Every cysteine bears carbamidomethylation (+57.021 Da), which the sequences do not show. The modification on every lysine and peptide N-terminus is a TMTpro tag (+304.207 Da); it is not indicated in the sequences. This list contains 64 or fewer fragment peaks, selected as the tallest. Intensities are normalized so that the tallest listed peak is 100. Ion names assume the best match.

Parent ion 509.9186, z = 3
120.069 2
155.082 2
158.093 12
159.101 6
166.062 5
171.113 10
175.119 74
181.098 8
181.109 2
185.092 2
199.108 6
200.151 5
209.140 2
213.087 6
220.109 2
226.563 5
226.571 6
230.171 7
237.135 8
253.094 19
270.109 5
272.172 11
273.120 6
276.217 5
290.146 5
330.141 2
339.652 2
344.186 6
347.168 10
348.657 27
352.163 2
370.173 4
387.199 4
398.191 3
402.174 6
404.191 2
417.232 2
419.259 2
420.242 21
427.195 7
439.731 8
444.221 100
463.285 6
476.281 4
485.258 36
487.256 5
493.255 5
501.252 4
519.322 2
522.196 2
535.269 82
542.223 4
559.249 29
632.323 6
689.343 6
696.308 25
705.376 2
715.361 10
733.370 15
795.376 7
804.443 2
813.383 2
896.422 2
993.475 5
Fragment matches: 155.082 int. GP; 158.093 y(1)-NH3; 171.113 int. PT-CO; 175.119 y(1); 181.098 int. PT-H2O; 185.092 int. DP-CO; 199.108 int. PT; 209.140 int. VH-CO; 213.087 int. DP; 237.135 int. VH; 253.094 int. HD; 270.109 int. DGP; 273.120 y(2)-NH3; 290.146 y(2); 339.652 y(6)-H2O^2; 348.657 y(6)^2; 352.163 int. VHD; 370.173 y(3)-NH3; 387.199 y(3); 398.191 y(7)^2; 420.242 b(1); 427.195 y(4)-NH3; 444.221 y(4); 535.269 b(2); 542.223 y(5)-NH3; 559.249 y(5); 632.323 b(3); 696.308 y(6); 705.376 a(4); 715.361 b(4)-H2O; 733.370 b(4); 795.376 y(7); 896.422 y(8); 993.475 y(9)
Matches:
1) DDPTVHDGPDR (99%)
Modified residues: only the fixed ones; Elemental formula: C57[13C]7H99N17[15N]2O24; Precursor mass error: +3.5 ppm; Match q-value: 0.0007; Taxon: Rattus norvegicus; Precursor neutral mass: 1526.734 Da; Order not shown by the fragments: none

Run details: This sample is of Rattus norvegicus origin. The sample: material: whole brain. Digestion was done with trypsin. Acquisition: HCD on Orbitrap Fusion.